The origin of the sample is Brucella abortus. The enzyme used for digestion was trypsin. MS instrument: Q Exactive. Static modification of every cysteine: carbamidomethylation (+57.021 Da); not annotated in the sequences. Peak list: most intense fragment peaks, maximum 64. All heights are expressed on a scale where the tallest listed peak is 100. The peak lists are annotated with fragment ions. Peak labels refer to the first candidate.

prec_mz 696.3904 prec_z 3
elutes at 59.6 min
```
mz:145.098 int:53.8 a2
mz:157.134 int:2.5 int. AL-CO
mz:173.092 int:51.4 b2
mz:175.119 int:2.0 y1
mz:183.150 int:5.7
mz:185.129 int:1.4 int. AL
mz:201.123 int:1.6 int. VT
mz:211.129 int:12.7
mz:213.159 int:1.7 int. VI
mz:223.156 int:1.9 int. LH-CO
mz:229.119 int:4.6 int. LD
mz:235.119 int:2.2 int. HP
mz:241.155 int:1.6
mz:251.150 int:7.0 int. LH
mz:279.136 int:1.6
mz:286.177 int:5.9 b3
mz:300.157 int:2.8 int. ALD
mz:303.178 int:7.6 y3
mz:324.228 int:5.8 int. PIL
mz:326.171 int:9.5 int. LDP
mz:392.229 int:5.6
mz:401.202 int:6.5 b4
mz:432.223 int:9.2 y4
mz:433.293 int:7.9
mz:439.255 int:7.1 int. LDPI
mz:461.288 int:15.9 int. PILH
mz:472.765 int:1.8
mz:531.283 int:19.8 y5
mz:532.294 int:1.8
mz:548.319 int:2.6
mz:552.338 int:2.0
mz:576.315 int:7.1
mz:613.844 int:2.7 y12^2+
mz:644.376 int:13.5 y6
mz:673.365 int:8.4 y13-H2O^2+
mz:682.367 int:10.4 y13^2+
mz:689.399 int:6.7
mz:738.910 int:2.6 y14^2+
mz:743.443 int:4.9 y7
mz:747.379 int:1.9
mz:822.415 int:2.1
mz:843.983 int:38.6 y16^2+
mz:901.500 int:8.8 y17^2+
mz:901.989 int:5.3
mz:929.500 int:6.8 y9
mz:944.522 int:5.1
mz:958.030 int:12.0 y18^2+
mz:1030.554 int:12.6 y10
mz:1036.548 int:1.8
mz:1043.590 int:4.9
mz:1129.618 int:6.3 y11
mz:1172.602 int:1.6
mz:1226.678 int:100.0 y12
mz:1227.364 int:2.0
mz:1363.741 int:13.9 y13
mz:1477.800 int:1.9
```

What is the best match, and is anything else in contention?
* TALDPILHPVTGEVIVEAGR - 0.99

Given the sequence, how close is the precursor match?
The theoretical m/z is 696.3880, which gives an error of +3.4 ppm.